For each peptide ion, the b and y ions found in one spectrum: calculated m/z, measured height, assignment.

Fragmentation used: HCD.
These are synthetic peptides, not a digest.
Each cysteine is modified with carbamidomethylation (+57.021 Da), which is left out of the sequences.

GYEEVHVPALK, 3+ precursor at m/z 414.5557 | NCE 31
147.11 100 y1
214.65 7 y4^2+
221.09 29 b2
260.20 26 y2
331.23 1 y3
332.71 11 y6^2+
358.16 8 b6^2+
382.24 19 y7^2+
428.29 70 y4
446.77 19 y8^2+
456.22 1 b8^2+
511.29 36 y9^2+
527.36 20 y5
548.28 8 b10^2+
592.82 5 y10^2+
664.41 18 y6
763.48 4 y7
911.43 1 b8

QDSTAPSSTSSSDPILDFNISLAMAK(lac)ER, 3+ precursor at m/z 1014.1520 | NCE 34
175.12 17 y1
244.09 7 b2
304.16 11 y2
331.12 5 b3
432.17 4 b4
503.21 13 b5
504.28 17 y3
575.31 26 y4
706.36 33 y5
777.39 48 y6
875.37 3 b9
890.48 31 y7
977.51 100 y8
1090.59 19 y9
1204.64 25 y10
1251.50 14 b13
1351.70 14 y11
1461.63 5 b15
1466.73 20 y12
1579.81 12 y13
1789.95 5 y15

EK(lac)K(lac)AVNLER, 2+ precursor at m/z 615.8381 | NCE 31
175.12 42 y1
304.16 8 y2
330.17 25 b2
417.25 11 y3
451.26 9 y7^2+
530.28 7 b3
531.29 50 y4
551.32 8 y8^2+
630.36 47 y5
700.39 1 b5
701.39 100 y6
814.43 1 b6
901.51 76 y7

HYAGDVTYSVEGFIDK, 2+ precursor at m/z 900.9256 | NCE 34
147.11 21 y1
262.14 37 y2
301.13 100 b2
372.17 7 b3
375.22 21 y3
429.19 5 b4
454.20 9 b8^2+
522.29 8 y4
544.22 18 b5
579.31 32 y5
643.28 19 b6
708.36 20 y6
744.33 13 b7
894.46 22 y8
907.39 10 b8
994.43 11 b9
1057.52 16 y9
1158.57 18 y10
1222.54 8 b11
1257.64 9 y11
1279.56 14 b12
1426.63 10 b13
1429.68 16 y13
1500.72 44 y14
1663.79 13 y15

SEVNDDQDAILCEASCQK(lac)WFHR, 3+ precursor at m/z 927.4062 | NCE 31
175.12 27 y1
217.08 100 b2
312.18 20 y2
316.15 12 b3
323.17 1 y4^2+
423.22 1 y5^2+
459.25 20 y3
487.25 1 y6^2+
610.79 1 y8^2+
645.33 22 y4
710.82 1 y10^2+
788.31 1 b7
845.44 7 y5
939.44 1 y14^2+
973.50 4 y6
974.37 1 b9
996.96 8 y15^2+
1068.45 1 b18^2+
1087.45 1 b10
1118.50 9 y17^2+
1161.49 1 b19^2+
1176.01 6 y18^2+
1233.03 7 y19^2+
1282.57 1 y20^2+
1303.55 1 b21^2+
1360.57 1 b12
1420.64 1 y10
1935.77 1 b17
1992.91 1 y15